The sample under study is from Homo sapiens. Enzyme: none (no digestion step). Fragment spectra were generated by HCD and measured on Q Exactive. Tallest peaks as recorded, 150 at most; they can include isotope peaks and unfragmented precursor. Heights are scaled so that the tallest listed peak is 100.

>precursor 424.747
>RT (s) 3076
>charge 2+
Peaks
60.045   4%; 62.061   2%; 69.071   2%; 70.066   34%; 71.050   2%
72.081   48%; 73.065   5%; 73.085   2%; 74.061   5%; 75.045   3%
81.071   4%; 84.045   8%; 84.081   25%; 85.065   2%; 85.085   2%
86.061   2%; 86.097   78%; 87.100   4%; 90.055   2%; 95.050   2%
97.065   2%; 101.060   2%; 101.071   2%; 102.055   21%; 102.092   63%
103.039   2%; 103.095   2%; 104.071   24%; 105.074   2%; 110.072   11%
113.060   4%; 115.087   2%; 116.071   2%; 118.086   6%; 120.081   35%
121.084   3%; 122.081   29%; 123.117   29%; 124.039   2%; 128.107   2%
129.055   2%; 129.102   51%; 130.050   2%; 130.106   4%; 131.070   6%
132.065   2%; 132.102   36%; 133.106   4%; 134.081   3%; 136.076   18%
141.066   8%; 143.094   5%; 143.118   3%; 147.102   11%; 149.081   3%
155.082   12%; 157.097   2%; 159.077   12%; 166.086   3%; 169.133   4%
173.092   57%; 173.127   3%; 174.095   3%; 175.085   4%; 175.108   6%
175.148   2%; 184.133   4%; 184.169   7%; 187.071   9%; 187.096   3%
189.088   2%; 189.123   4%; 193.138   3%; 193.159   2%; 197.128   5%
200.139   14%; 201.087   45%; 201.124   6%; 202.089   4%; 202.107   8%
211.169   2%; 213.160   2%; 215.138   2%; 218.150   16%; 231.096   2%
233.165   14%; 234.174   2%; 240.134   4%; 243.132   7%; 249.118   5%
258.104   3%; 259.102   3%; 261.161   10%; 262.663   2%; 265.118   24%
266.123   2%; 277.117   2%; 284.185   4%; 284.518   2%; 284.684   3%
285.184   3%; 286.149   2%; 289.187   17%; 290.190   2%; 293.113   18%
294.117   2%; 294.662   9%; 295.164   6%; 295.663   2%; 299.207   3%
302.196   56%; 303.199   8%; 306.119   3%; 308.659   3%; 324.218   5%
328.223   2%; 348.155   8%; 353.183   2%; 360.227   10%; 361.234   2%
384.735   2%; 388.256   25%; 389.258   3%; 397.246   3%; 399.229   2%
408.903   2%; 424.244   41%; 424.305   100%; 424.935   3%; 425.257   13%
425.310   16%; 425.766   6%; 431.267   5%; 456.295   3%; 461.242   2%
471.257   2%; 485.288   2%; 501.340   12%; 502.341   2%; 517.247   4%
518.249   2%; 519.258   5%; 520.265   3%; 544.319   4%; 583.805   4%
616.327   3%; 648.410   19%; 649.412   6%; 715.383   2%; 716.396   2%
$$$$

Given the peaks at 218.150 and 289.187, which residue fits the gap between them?
Subtraction gives 71.037, which matches the residue mass of alanine (A) (71.037).

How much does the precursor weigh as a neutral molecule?
Subtract 1.00728 from the m/z and multiply the result by 2: 847.479 Da.

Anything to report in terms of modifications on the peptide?
Nope.

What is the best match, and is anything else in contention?
AEFIVAKA (confidence 99%)

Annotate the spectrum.
72.08 (Imm-V), 73.09 (Imm-V isotope), 84.05 (Imm-E-H2O), 84.08 (Imm-K-NH3), 85.09 (Imm-K-NH3 isotope), 86.10 (Imm-L/I), 87.10 (Imm-L/I isotope), 90.06 (y(1)), 102.06 (Imm-E), 120.08 (Imm-F), 121.08 (Imm-F isotope), 173.09 (a(2)), 174.10 (a(2) isotope), 200.14 (y(2)-H2O), 201.09 (b(2)), 201.12 (y(2)-NH3), 202.09 (b(2) isotope), 218.15 (y(2)), 289.19 (y(3)), 290.19 (y(3) isotope), 299.21 (internal VAK), 348.16 (b(3)), 360.23 (internal FIV), 361.23 (internal FIV isotope), 388.26 (y(4)), 389.26 (y(4) isotope), 431.27 (internal FIVA), 461.24 (b(4)), 501.34 (y(5)), 502.34 (y(5) isotope), 648.41 (y(6)), 649.41 (y(6) isotope)